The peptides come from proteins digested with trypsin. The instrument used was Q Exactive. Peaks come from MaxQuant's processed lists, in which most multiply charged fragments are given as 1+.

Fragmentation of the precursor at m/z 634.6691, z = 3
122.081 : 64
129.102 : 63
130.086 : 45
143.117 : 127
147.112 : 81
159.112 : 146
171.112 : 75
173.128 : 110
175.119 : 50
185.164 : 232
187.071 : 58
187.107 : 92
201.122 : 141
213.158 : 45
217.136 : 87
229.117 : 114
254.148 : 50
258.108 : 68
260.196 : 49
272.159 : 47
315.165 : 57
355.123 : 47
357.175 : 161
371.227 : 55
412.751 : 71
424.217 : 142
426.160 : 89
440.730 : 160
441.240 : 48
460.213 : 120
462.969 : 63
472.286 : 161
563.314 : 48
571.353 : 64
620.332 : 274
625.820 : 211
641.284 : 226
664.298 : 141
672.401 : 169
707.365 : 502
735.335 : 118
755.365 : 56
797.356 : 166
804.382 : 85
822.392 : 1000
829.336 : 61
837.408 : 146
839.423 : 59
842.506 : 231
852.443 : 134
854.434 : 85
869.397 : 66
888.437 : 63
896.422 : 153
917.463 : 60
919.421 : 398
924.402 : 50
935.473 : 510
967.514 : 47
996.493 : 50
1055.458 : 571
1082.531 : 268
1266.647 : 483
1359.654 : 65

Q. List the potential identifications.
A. LDQIGNGGVIIDSGTSVTR 99%

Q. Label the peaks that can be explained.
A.
mz,ion
175.119,y1
201.122,a2
229.117,b2
357.175,b3
563.314,y5
620.332,y6
707.365,y7
755.365,b8
804.382,y8-H2O
822.392,y8
837.408,b9-NH3
854.434,b9
917.463,y9-H2O
935.473,y9
967.514,b10

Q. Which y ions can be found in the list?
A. y1, y5, y6, y7, y8 and y9.

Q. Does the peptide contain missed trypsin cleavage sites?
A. Missed cleavages: none.

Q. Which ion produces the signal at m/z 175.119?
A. The ion y1 gives the peak at m/z 175.119; it corresponds to the last residue (R), charge 1+.